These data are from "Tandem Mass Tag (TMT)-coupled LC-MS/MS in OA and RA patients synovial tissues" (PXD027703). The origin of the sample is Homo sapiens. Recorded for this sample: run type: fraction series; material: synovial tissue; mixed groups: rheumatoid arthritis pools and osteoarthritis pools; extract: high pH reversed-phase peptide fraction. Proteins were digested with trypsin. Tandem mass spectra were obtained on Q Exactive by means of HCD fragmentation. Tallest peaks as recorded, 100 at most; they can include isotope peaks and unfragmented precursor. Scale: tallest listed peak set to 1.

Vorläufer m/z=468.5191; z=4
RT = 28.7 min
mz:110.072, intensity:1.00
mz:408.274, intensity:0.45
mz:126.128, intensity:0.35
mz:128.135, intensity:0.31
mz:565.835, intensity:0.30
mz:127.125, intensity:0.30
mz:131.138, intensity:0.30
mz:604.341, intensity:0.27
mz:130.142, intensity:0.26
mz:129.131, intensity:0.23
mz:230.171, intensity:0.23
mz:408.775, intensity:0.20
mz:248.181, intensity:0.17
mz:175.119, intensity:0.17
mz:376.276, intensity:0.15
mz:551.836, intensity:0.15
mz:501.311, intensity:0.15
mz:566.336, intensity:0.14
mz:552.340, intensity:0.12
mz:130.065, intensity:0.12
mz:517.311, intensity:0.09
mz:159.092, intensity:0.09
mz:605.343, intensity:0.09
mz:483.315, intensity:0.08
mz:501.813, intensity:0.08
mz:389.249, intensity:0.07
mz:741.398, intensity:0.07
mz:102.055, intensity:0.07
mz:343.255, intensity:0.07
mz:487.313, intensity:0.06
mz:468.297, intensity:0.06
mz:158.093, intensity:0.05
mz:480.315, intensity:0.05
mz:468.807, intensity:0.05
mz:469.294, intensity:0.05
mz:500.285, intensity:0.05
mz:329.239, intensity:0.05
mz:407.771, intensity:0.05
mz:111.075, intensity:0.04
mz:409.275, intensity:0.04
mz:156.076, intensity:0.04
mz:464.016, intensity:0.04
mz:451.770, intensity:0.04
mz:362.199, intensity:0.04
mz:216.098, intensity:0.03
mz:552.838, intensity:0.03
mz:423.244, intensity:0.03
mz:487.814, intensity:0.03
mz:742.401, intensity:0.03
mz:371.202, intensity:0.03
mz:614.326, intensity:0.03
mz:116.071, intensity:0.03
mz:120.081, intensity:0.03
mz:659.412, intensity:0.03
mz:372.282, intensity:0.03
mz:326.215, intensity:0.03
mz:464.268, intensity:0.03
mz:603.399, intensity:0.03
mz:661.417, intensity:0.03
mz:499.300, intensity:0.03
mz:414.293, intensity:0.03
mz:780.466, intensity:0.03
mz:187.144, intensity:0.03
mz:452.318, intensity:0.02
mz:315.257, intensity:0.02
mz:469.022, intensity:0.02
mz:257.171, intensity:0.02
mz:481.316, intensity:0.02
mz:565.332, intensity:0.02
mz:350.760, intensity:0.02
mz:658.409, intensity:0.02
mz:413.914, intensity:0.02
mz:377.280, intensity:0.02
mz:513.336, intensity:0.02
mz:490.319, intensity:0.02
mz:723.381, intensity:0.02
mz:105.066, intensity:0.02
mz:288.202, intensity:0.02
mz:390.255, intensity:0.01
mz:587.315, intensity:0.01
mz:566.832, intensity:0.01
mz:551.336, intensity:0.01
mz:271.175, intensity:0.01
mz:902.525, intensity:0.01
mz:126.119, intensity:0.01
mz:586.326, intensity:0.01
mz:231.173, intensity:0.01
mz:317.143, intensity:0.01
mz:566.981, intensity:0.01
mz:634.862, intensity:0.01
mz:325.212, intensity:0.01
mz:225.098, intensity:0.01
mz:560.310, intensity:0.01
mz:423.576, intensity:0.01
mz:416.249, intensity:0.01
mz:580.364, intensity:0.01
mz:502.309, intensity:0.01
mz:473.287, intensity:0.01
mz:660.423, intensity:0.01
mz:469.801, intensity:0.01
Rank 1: [TMT6plex]-LK[TMT6plex]DWEHSQTLR
P(correct): 0.99
Close rivals: none close
Modifications: a TMT 6/10/11-plex tag on the N-terminus and a TMT 6/10/11-plex tag on K2
Error: +0.3 ppm
Intensity explained: 75%
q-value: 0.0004
Protein match: Macrophage scavenger receptor types I and II (MSR1, P21757)
Observed mass: 1870.047 Da
Fragment annotation: 102.055 = immonium E, 110.072 = immonium H, 111.075 = immonium H isotope, 126.119 = tag reporter, 126.128 = tag reporter, 127.125 = tag reporter, 128.135 = tag reporter, 129.131 = tag reporter, 130.142 = tag reporter, 131.138 = tag reporter, 158.093 = y1-17, 159.092 = immonium W, 175.119 = y1, 216.098 = SQ internal, 225.098 = HS internal, 230.171 = cleaved tag, 231.173 = cleaved tag isotope, 271.175 = y2-17, 288.202 = y2, 315.257 = a1, 317.143 = SQT internal, 343.255 = b1, 350.760 = b2^2+, 362.199 = y6-18^2+, 371.202 = y6^2+, 389.249 = y3, 390.255 = y3 isotope, 408.274 = b3^2+, 408.775 = b3^2+ isotope, 409.275 = b3^2+ 2nd isotope, 423.244 = b6^3+, 423.576 = b6^3+ isotope, 464.016 = prec-18^4+, 464.268 = prec-17^4+, 499.300 = y4-18, 500.285 = y4-17, 501.311 = b4^2+, 501.813 = b4^2+ isotope, 517.311 = y4, 565.835 = b5^2+, 566.336 = b5^2+ isotope, 586.326 = y5-18, 587.315 = y5-17, 604.341 = y5, 605.343 = y5 isotope, 723.381 = y6-18, 741.398 = y6, 742.401 = y6 isotope